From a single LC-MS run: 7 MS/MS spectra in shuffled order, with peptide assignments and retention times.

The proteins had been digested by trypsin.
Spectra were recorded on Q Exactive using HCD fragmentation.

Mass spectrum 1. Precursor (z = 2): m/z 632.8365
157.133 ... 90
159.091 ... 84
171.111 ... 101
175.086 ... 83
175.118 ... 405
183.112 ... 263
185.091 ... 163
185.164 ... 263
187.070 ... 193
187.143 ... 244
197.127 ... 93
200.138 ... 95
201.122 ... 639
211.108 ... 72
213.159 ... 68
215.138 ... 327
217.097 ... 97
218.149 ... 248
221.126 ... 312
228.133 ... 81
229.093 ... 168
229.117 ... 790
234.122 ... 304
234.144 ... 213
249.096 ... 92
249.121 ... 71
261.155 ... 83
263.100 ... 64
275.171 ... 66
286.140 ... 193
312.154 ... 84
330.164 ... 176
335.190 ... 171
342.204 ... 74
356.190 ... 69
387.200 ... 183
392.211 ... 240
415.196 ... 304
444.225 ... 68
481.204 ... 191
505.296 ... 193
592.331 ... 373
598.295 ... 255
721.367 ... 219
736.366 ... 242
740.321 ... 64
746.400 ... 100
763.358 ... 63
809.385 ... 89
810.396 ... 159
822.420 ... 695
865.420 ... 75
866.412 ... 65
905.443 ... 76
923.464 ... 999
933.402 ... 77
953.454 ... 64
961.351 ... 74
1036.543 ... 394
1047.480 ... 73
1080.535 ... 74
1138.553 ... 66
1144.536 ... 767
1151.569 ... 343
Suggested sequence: IDITTESLGTSK (0.99)
Fragment annotation: 171.111 int. LG | 187.143 int. IT-CO | 197.127 int. IT-H2O | 201.122 a2 | 211.108 b2-H2O | 215.138 int. IT | 229.117 b2 | 234.144 y2 | 312.154 int. DIT-H2O | 330.164 int. DIT | 335.190 y3 | 342.204 b3 | 392.211 y4 | 505.296 y5 | 592.331 y6 | 721.367 y7 | 822.420 y8 | 905.443 y9-H2O | 923.464 y9 | 1036.543 y10 | 1151.569 y11
tR = 68.6 min

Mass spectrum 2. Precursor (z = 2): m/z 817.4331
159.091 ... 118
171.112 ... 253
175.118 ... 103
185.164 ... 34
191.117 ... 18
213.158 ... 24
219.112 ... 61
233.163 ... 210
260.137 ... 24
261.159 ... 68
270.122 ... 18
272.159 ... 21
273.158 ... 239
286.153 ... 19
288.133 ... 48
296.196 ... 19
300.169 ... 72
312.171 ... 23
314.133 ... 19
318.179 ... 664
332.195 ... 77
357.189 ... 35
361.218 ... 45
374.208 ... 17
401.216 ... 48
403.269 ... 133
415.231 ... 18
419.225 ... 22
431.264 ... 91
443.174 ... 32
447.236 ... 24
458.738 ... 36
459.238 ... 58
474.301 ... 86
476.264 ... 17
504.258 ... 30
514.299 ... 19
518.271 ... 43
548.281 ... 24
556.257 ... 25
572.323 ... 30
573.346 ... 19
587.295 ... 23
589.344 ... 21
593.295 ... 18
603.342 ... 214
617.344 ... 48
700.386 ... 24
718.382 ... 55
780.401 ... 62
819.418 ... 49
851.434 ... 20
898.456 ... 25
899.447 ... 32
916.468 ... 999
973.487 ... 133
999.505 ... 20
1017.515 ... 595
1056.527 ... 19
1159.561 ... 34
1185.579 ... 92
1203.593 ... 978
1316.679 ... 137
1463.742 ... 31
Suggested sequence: VAFIWTPTDELSVR (0.99)
Fragment annotation: 159.091 immonium W | 171.112 b2 | 175.118 y1 | 191.117 int. AF-CO | 219.112 int. AF | 233.163 int. FI-CO | 260.137 int. WT-CO | 261.159 int. FI | 270.122 int. WT-H2O | 288.133 int. WT | 300.169 b3-H2O | 314.133 int. PTD | 318.179 b3 | 332.195 int. AFI | 361.218 y3 | 401.216 int. IWT | 403.269 a4 | 431.264 b4 | 443.174 int. PTDE | 447.236 int. FIW | 458.738 y8^2 | 474.301 y4 | 518.271 int. AFIW | 548.281 int. FIWT | 556.257 int. PTDEL | 589.344 a5 | 593.295 y10-H2O^2 | 603.342 y5 | 617.344 b5 | 718.382 b6 | 819.418 y7 | 898.456 y8-H2O | 899.447 y8-NH3 | 916.468 y8 | 999.505 y9-H2O | 1017.515 y9 | 1185.579 y10-H2O | 1203.593 y10 | 1316.679 y11 | 1463.742 y12
tR = 128.3 min

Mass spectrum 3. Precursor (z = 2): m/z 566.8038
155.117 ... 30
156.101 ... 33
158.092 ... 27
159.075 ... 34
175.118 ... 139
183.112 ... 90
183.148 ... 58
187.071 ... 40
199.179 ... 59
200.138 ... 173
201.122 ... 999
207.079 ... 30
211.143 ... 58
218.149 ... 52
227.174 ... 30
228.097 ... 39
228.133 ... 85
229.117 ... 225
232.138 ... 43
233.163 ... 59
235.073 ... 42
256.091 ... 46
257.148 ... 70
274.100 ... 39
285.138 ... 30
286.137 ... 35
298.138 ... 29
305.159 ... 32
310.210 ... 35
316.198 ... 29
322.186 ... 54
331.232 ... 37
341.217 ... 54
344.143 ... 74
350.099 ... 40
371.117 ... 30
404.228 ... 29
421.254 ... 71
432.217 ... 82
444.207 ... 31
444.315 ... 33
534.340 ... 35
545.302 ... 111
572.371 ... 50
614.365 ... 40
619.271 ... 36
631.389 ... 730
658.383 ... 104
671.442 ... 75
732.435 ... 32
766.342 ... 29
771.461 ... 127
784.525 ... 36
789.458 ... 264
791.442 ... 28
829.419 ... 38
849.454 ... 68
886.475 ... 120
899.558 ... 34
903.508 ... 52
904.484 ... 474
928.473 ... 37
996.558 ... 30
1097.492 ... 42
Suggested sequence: DLDGTPIVFR (0.99)
Fragment annotation: 158.092 y1-NH3 | 159.075 int. GT | 175.118 y1 | 183.148 int. PI-CO | 201.122 a2 | 211.143 int. PI | 229.117 b2 | 256.091 int. DGT-H2O | 274.100 int. DGT | 286.137 int. LDG | 305.159 y2-NH3 | 310.210 int. PIV | 316.198 y5^2 | 322.186 y2 | 344.143 b3 | 404.228 y3-NH3 | 421.254 y3 | 534.340 y4 | 614.365 y5-NH3 | 631.389 y5 | 732.435 y6 | 789.458 y7 | 886.475 y8-H2O | 904.484 y8
tR = 95.9 min

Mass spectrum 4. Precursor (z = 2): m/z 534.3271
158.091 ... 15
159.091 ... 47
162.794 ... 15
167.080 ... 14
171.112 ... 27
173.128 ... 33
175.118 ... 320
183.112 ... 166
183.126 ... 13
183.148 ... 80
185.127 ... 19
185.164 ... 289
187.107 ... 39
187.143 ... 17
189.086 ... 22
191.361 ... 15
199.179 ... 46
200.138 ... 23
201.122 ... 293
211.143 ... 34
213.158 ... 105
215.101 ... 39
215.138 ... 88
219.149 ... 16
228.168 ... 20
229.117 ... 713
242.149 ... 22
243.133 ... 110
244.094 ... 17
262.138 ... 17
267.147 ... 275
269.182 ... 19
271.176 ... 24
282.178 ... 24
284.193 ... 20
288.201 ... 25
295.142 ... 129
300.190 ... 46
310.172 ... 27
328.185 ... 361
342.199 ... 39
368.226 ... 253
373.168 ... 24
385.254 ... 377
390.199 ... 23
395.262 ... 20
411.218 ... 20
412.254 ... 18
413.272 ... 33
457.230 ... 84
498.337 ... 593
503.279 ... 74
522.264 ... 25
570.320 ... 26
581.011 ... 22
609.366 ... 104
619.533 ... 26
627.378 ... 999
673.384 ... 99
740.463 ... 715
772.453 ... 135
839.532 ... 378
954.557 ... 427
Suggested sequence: IDVIEIPLR (0.99)
Fragment annotation: 158.091 y1-NH3 | 175.118 y1 | 183.148 int. IP-CO | 185.164 int. VI-CO | 187.107 int. DV-CO | 201.122 a2 | 211.143 int. IP | 213.158 int. VI | 215.101 int. DV | 215.138 int. IE-CO | 229.117 b2 | 243.133 int. IE | 271.176 y2-NH3 | 288.201 y2 | 300.190 a3 | 310.172 b3-H2O | 328.185 b3 | 342.199 int. VIE | 368.226 y3-NH3 | 385.254 y3 | 457.230 int. DVIE | 498.337 y4 | 609.366 y5-H2O | 627.378 y5 | 740.463 y6 | 839.532 y7 | 954.557 y8
tR = 109.5 min

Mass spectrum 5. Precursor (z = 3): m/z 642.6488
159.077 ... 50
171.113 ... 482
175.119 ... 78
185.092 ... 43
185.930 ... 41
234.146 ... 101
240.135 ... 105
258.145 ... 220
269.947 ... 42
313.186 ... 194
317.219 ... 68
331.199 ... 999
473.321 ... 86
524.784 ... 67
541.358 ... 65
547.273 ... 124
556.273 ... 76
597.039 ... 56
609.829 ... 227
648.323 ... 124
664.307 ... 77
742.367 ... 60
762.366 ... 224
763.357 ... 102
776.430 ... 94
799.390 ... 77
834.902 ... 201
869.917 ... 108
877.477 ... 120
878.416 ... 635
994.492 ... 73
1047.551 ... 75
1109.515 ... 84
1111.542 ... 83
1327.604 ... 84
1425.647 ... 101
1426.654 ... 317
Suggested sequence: GLSANRPPENQNTSEPSK (0.99)
Fragment annotation: 159.077 int. SA | 171.113 b2 | 185.092 int. PS | 234.146 y2 | 240.135 b3-H2O | 258.145 b3 | 313.186 y3-H2O | 331.199 y3 | 547.273 y5 | 648.323 y6 | 664.307 y12^2 | 742.367 y13^2 | 762.366 y7 | 799.390 y14^2 | 834.902 y15^2 | 869.917 y16-NH3^2 | 878.416 y16^2 | 1327.604 y12
tR = 10.8 min

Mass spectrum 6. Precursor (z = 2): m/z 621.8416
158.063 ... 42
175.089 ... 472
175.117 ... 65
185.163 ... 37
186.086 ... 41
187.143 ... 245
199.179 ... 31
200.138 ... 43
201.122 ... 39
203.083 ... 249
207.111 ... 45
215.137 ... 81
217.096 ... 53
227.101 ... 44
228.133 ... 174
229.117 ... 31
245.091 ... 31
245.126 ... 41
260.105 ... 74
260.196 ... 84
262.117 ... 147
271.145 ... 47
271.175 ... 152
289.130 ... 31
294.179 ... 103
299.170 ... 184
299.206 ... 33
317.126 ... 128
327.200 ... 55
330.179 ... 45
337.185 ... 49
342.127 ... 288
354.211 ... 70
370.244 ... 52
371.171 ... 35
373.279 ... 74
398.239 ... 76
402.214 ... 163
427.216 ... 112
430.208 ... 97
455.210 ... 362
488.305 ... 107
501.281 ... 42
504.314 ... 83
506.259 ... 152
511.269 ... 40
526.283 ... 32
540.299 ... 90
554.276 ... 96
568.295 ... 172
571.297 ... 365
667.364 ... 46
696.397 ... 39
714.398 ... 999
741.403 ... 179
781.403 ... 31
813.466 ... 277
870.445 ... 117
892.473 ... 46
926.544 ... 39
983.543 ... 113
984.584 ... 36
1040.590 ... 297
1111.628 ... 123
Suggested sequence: MAGGLVPEDLIK (0.99)
Fragment annotation: 175.089 a2 | 186.086 int. AGG | 201.122 int. DL-CO | 203.083 b2 | 227.101 int. PE | 228.133 int. GGL | 229.117 int. DL | 260.105 b3 | 260.196 y2 | 289.130 a4 | 299.170 int. AGGL | 317.126 b4 | 327.200 int. GGLV | 342.127 int. PED | 373.279 y3 | 402.214 a5 | 430.208 b5 | 455.210 int. PEDL | 488.305 y4 | 511.269 b6-H2O | 568.295 int. PEDLI | 714.398 y6 | 813.466 y7 | 926.544 y8 | 1040.590 y10 | 1111.628 y11
tR = 106.3 min

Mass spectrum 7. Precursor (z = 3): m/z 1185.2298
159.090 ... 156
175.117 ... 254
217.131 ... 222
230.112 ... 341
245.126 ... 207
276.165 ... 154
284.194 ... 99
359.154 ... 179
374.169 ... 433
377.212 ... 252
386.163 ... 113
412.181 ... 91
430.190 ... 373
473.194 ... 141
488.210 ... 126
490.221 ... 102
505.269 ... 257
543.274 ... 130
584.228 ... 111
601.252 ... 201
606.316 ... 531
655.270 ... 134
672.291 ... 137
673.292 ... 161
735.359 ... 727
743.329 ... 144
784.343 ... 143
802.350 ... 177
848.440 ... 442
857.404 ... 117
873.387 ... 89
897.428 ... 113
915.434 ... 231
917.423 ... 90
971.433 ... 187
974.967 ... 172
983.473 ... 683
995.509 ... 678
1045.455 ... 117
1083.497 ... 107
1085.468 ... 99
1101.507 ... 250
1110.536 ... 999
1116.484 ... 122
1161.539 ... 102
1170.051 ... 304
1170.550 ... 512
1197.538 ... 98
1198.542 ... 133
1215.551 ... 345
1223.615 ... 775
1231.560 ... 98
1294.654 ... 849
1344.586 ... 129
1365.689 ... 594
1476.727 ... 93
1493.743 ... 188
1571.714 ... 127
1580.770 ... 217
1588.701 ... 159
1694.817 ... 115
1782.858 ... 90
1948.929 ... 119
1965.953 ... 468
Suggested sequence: TQEAIDSGLWNPFEPSSNSQAALDFIETQTTR (0.99)
Fragment annotation: 159.090 immonium W | 175.117 y1 | 217.131 int. PF-CO | 230.112 b2 | 245.126 int. PF | 276.165 y2 | 359.154 b3 | 374.169 int. PFE | 377.212 y3 | 386.163 int. PSSN | 412.181 b4-H2O | 430.190 b4 | 473.194 int. PSSNS | 488.210 int. NPFE | 505.269 y4 | 543.274 b5 | 601.252 int. PSSNSQ | 606.316 y5 | 735.359 y6 | 784.343 b8-H2O | 802.350 b8 | 848.440 y7 | 897.428 b9-H2O | 915.434 b9 | 974.967 y18-NH3^2 | 983.473 y18^2 | 995.509 y8 | 1083.497 b10-H2O | 1101.507 b10 | 1110.536 y9 | 1161.539 y21-NH3^2 | 1170.051 y21^2 | 1170.550 y21^2 isotope | 1197.538 b11-H2O | 1198.542 b11-NH3 | 1215.551 b11 | 1223.615 y10 | 1294.654 y11 | 1365.689 y12 | 1476.727 y13-NH3 | 1493.743 y13 | 1580.770 y14 | 1588.701 b14 | 1694.817 y15 | 1948.929 y18-NH3 | 1965.953 y18
tR = 144.4 min